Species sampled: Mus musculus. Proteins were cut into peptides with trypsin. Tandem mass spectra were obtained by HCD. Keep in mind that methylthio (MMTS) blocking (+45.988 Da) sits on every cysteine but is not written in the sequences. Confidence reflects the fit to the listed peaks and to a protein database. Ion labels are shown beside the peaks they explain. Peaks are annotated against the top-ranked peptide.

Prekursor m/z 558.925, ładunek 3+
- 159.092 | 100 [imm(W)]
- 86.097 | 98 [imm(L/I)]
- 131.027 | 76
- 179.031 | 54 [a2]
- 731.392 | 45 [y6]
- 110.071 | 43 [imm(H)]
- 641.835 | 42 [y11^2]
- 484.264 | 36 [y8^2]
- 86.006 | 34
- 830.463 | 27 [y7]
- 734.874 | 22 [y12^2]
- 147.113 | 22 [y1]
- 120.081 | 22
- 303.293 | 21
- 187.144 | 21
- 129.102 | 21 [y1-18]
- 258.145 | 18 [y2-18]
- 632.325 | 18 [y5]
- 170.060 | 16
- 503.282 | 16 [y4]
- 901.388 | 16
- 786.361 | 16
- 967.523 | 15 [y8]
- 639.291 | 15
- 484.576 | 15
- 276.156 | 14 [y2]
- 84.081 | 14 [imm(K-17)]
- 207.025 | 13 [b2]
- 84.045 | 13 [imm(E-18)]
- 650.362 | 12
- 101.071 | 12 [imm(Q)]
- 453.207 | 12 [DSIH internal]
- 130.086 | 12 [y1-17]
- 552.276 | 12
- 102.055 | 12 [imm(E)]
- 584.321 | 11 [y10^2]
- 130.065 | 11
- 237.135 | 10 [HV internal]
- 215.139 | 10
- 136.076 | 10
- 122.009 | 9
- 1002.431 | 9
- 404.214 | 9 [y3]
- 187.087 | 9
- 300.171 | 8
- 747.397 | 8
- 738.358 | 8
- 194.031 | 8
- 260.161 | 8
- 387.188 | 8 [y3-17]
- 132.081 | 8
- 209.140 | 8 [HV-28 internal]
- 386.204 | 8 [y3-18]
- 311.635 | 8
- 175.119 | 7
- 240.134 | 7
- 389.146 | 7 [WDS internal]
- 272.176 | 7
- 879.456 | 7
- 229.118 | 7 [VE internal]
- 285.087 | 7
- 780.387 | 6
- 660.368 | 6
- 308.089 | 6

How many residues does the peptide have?
It contains 14 residues.

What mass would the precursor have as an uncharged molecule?
1673.753 Da, obtained as 3 × (m/z − 1.00728).

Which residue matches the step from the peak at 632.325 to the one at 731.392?
Observed 99.067, residue mass 99.068, matched to valine (V).

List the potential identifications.
GCWDSIHVVEVQEK
Match confidence: 99%

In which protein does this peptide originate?
F-actin-capping protein subunit beta (Capzb, P47757), residues 146 to 159.

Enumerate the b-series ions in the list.
b2.